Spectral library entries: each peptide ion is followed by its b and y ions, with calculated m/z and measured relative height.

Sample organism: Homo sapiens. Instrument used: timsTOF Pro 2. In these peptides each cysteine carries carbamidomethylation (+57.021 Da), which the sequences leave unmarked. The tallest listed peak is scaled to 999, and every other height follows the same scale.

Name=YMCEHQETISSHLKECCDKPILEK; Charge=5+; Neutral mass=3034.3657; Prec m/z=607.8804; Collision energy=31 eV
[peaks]
(276.16 | 30) <y2>
(295.11 | 132) <b2>
(300.19 | 199) <y5^2>
(364.24 | 186) <y6^2>
(389.24 | 591) <y3>
(421.75 | 213) <y7^2>
(455.14 | 84) <b3>
(489.68 | 172) <b7^2>
(501.77 | 192) <y8^2>
(502.32 | 452) <y4>
(540.20 | 199) <b8^2>
(581.78 | 175) <y9^2>
(596.74 | 155) <b9^2>
(599.38 | 999) <y5>
(646.30 | 526) <y10^2>
(710.35 | 779) <y11^2>
(721.24 | 155) <b5>
(727.47 | 317) <y6>
(766.89 | 341) <y12^2>
(835.42 | 385) <y13^2>
(842.50 | 118) <y7>
(849.30 | 111) <b6>
(878.94 | 331) <y14^2>
(922.46 | 483) <y15^2>
(937.41 | 273) <b15^2>
(978.34 | 78) <b7>
(979.00 | 307) <y16^2>
(1002.53 | 54) <y8>
(1017.43 | 273) <b16^2>
(1029.52 | 159) <y17^2>
(1079.39 | 111) <b8>
(1094.04 | 338) <y18^2>
(1158.07 | 182) <y19^2>
(1162.56 | 44) <y9>
(1291.60 | 47) <y10>
(1366.54 | 162) <b11>
(1419.70 | 61) <y11>
(1532.78 | 196) <y12>

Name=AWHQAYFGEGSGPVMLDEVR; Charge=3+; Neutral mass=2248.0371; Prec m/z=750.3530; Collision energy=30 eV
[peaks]
(274.19 | 490) <y2>
(403.23 | 454) <y3>
(452.71 | 999) <b7^2>
(479.75 | 917) <y8^2>
(508.27 | 808) <y9^2>
(518.26 | 545) <y4>
(594.28 | 799) <b5>
(617.77 | 890) <b11^2>
(631.34 | 781) <y5>
(646.28 | 772) <b12^2>
(757.34 | 345) <b6>
(762.38 | 663) <y6>
(861.45 | 182) <y7>
(904.41 | 518) <b7>
(958.50 | 563) <y8>
(1147.50 | 818) <b10>
(1159.58 | 545) <y11>
(1234.53 | 82) <b11>
(1291.55 | 527) <b12>
(1345.64 | 336) <y13>

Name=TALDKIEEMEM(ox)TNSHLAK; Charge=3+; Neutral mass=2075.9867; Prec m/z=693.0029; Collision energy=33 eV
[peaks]
(331.23 | 469) <y3>
(385.71 | 50) <y7^2>
(401.20 | 101) <b4>
(468.29 | 136) <y4>
(523.75 | 474) <y9^2>
(529.30 | 217) <b5>
(555.32 | 207) <y5>
(580.78 | 323) <b10^2>
(589.27 | 535) <y10^2>
(642.38 | 459) <b6>
(653.79 | 429) <y11^2>
(669.37 | 257) <y6>
(770.42 | 313) <y7>
(771.42 | 348) <b7>
(774.86 | 555) <y13^2>
(805.36 | 353) <b14^2>
(896.42 | 288) <y15^2>
(900.47 | 50) <b8>
(917.45 | 293) <y8>
(930.43 | 383) <b16^2>
(952.96 | 999) <y16^2>
(965.95 | 257) <b17^2>
(988.48 | 439) <y17^2>
(1031.51 | 288) <b9>
(1046.49 | 257) <y9>
(1177.53 | 131) <y10>
(1307.59 | 212) <b11>

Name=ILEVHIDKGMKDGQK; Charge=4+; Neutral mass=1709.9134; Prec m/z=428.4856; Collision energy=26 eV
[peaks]
(332.19 | 450) <y3>
(356.22 | 412) <b3>
(382.19 | 671) <y7^2>
(446.24 | 465) <y8^2>
(447.22 | 275) <y4>
(503.75 | 618) <y9^2>
(560.29 | 999) <y10^2>
(575.31 | 519) <y5>
(592.35 | 435) <b5>
(628.82 | 519) <y11^2>
(678.36 | 488) <y12^2>
(706.36 | 656) <y6>
(742.88 | 648) <y13^2>
(763.38 | 694) <y7>
(891.47 | 389) <y8>
(1006.50 | 420) <y9>
(1119.58 | 579) <y10>
(1256.64 | 206) <y11>